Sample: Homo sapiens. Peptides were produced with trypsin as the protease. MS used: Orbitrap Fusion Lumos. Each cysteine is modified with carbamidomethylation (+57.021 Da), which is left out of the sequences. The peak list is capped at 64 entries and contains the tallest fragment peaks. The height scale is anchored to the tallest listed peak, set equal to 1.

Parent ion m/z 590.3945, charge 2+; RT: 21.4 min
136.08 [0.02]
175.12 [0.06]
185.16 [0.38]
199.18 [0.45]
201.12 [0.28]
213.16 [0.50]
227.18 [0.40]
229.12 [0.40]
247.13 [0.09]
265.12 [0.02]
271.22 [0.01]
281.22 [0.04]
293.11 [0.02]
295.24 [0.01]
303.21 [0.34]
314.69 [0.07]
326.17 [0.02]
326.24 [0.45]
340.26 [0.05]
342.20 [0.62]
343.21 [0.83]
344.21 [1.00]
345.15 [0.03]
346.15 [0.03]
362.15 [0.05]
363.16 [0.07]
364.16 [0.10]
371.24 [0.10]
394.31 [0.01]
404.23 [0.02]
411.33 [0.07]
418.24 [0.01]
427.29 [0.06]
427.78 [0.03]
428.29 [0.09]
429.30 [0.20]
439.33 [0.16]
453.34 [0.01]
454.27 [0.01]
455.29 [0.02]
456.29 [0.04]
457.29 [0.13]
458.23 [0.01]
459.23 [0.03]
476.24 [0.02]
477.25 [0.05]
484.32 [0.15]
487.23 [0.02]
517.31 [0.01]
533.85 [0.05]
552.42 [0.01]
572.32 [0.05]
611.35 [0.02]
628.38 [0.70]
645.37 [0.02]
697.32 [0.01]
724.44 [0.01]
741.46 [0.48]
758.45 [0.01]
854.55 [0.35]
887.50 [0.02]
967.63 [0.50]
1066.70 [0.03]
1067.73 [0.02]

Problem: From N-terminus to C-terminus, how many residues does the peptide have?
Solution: 10 residues.

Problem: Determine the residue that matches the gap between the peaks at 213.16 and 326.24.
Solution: The peaks are 113.08 apart, matching leucine or isoleucine (L/I) with residue mass 113.08.

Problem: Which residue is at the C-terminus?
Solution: R, that is, arginine.

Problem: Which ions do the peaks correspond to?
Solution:
| m/z | ion |
|---|---|
| 175.12 | y1 |
| 185.16 | a2 |
| 199.18 | LI-CO internal |
| 201.12 | LD-CO internal |
| 213.16 | b2 |
| 227.18 | LI internal |
| 229.12 | LD internal |
| 303.21 | y2 |
| 314.69 | y5^2 |
| 326.17 | PLD internal |
| 326.24 | b3 |
| 340.26 | LIL internal |
| 371.24 | y6^2 |
| 411.33 | a4 |
| 418.24 | y3 |
| 427.78 | y7^2 |
| 439.33 | b4 |
| 454.27 | PLDK internal |
| 484.32 | y8^2 |
| 533.85 | y9^2 |
| 552.42 | b5 |
| 611.35 | y5-NH3 |
| 628.38 | y5 |
| 724.44 | y6-NH3 |
| 741.46 | y6 |
| 854.55 | y7 |
| 967.63 | y8 |
| 1066.70 | y9 |

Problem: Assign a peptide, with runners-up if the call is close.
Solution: {"IVLILPLDKR": 0.99}